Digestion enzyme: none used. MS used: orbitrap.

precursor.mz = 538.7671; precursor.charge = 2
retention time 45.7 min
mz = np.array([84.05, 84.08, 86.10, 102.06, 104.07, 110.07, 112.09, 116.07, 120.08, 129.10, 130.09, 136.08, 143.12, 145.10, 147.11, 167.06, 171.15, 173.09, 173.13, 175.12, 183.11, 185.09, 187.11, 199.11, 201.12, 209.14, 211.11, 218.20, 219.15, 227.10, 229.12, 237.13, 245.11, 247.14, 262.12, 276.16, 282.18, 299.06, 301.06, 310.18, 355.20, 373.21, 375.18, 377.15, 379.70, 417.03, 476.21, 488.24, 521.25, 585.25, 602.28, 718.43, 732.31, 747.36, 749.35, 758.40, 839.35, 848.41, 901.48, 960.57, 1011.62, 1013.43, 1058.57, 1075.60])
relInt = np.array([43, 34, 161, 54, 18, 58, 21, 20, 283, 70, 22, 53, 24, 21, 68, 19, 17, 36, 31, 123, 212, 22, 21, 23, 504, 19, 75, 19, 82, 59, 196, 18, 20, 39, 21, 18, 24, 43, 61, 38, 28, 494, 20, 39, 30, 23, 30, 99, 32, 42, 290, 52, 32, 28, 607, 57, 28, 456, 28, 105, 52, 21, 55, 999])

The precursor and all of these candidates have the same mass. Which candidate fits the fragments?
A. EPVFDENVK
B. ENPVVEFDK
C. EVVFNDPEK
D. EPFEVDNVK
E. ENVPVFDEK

The answer is C.

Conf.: 99%
Fragment ions:
  749.35 y6
  201.12 a2
  373.21 y3
  848.41 y7
  602.28 y5
  120.08 F immonium
  229.12 b2
  488.24 y4
  219.15 int(VF-CO)
  211.11 b2-H2O
  129.10 y1-H2O
  147.11 y1
  227.10 int(PE)
  102.06 a1
  84.05 E-H2O immonium
  585.25 y5-NH3
  247.14 int(VF)
  377.15 int(FND)
  310.18 b3-H2O
  84.08 K-NH3 immonium
  732.31 y6-NH3
  355.20 y3-H2O
  199.11 int(PE-CO)
  130.09 y1-NH3
  262.12 int(FN)
  375.18 y6(2+)
  276.16 y2